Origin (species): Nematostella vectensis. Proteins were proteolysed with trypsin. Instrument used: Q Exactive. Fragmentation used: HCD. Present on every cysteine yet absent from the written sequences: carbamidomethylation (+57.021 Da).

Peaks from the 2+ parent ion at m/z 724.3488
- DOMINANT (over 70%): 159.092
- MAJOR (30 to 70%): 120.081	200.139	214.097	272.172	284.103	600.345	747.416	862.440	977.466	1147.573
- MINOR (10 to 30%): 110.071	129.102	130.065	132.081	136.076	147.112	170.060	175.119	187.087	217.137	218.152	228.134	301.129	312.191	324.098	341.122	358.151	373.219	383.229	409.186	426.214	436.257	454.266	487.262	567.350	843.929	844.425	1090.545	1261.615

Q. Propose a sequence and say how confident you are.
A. {"WNGLDDFLNTPR": 0.99}

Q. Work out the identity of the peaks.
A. y1 at 175.119, y2 at 272.172, y3 at 373.219, y4 at 487.262, y5 at 600.345, y6 at 747.416, y7 at 862.440, y8 at 977.466, y9 at 1090.545, y10 at 1147.573, y11 at 1261.615, b2 at 301.129, b3 at 358.151, y7-H2O at 844.425, b2-NH3 at 284.103, b3-NH3 at 341.122, internal-LN-CO at 200.139, internal-LN at 228.134, immonium F at 120.081, immonium W at 159.092

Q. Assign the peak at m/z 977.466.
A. The peak at m/z 977.466 comes from y8, that is, the last 8 residues (DDFLNTPR), charge 1+.